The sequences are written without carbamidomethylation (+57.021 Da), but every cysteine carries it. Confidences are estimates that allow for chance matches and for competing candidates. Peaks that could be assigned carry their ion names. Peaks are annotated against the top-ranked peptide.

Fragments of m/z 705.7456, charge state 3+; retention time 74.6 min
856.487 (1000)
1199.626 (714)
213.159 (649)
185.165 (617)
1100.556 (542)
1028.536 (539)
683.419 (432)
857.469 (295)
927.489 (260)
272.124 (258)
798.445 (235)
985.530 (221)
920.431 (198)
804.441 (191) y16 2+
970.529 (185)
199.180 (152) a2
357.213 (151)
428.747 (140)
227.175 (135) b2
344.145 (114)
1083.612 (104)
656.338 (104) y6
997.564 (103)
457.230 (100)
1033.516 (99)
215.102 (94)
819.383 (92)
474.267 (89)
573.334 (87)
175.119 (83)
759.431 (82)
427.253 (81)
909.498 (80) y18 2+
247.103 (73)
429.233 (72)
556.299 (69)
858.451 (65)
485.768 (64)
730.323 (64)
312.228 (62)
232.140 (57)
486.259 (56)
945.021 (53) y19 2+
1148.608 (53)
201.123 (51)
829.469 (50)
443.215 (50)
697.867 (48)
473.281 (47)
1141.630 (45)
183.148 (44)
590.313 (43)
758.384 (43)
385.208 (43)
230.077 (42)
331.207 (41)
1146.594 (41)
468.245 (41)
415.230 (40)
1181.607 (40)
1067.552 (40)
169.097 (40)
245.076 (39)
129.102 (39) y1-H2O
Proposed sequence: IIAPIPGKGTIGIEVPNSNPK - 60%
Further peaks fit a co-eluting peptide: IVVDEPSVVALDR, 2+, precursor 706.39. Ions: y1 (175.119), b2 (213.159), b3 (312.228), b4 (427.253), y4 (474.267), b5 (556.299), y5 (573.334), y7 (759.431), y8 (856.487), y9 (985.530), y10 (1100.556), y11 (1199.626)

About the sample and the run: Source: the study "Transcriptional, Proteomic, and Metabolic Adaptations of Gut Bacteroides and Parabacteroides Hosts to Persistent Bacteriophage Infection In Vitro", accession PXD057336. The enzyme used for digestion was trypsin. The measurements used Orbitrap Exploris 480 as the mass spectrometer and HCD for fragmentation.